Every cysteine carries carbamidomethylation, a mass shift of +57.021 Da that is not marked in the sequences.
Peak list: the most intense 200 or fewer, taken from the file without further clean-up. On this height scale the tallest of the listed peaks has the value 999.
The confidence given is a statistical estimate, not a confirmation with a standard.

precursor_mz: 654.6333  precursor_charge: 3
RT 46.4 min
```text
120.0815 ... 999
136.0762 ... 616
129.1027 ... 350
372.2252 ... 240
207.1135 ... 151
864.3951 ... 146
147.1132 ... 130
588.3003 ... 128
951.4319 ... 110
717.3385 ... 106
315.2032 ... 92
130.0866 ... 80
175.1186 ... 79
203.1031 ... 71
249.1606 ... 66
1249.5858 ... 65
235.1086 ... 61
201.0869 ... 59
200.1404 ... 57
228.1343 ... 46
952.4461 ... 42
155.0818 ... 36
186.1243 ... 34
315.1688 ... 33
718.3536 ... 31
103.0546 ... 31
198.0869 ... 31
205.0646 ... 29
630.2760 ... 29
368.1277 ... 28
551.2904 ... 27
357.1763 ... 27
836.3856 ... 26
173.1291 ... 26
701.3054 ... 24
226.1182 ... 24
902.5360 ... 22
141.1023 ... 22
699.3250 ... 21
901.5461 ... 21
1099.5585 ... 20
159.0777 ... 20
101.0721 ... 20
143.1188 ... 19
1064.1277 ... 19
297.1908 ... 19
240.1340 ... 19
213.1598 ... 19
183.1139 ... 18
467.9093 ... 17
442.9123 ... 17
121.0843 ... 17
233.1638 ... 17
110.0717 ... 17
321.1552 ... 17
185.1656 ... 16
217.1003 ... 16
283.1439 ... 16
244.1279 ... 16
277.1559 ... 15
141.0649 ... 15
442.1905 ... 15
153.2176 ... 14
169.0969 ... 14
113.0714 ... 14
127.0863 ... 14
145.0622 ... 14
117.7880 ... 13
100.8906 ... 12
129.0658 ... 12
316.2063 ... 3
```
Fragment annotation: y1 +K (147.11) | y3 +PA (315.20) | y4 +G (372.23) | y6 +SE (588.30) | y7 +E (717.34) | y9 +SF (951.43) | b2 +GK (186.12) | b3 +E (315.17) | b6 +AED (630.28) | b7 +A (701.31) | y1-H2O (129.10) | y1-NH3 (130.09) | y2-H2O (200.14) | y3-H2O (297.19) | y7-H2O (699.33) | b2-NH3 (169.10) | int GP-CO (127.09) | int GP (155.08) | int EA (201.09) | int AY-CO (207.11) | int GPA (226.12) | int AY (235.11) | F immonium (120.08) | Y immonium (136.08) | F immonium isotope (121.08) | y3 isotope (316.21)
Leading candidate: GKEAEDAYFSFESEGPAK (prob. 99%)
Formula: C87H124N20O32
Intensity explained: 73%
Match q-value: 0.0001
Protein: Ig-like domain-containing protein (TPHV1_120073, A0A0B7GQT3)
Residues: 173-190
Measured neutral mass: 1960.878 Da

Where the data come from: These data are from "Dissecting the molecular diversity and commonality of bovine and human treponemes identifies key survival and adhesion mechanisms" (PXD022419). Sample details: material: cell pellet. Proteolytic enzyme: trypsin. What were the spectra measured on? Q Exactive.